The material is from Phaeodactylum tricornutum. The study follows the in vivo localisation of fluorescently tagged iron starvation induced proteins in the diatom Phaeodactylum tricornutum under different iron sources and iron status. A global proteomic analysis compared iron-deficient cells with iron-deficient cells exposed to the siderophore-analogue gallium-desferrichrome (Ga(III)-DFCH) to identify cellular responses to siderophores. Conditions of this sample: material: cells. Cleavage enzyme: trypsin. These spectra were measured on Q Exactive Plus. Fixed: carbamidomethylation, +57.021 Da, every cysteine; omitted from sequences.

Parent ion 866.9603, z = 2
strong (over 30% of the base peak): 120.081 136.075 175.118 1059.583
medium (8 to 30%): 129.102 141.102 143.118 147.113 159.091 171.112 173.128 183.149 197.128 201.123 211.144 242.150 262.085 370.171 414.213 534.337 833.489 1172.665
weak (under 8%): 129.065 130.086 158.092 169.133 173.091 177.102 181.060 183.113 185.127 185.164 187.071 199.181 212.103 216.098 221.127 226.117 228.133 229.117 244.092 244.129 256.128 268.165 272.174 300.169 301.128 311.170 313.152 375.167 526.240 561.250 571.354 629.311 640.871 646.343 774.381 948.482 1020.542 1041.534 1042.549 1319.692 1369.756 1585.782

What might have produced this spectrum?
LWNM[Oxidation]LPEALDVLFR
Conf.: near certain
Other possibilities: none

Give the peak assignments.
m/z 120.081: imm(F)
m/z 158.092: y1-NH3
m/z 159.091: imm(W)
m/z 175.118: y1
m/z 183.149: internal-LP-CO
m/z 185.127: internal-AL
m/z 201.123: internal-LD-CO
m/z 211.144: internal-LP
m/z 229.117: internal-LD
m/z 262.085: internal-NM[Oxidation]
m/z 272.174: a2
m/z 300.169: b2
m/z 301.128: internal-WN
m/z 375.167: internal-NM[Oxidation]L
m/z 414.213: b3
m/z 534.337: y4
m/z 561.250: b4
m/z 833.489: y7
m/z 1020.542: b9-CH4SO
m/z 1042.549: y9-NH3
m/z 1059.583: y9
m/z 1172.665: y10
m/z 1319.692: y11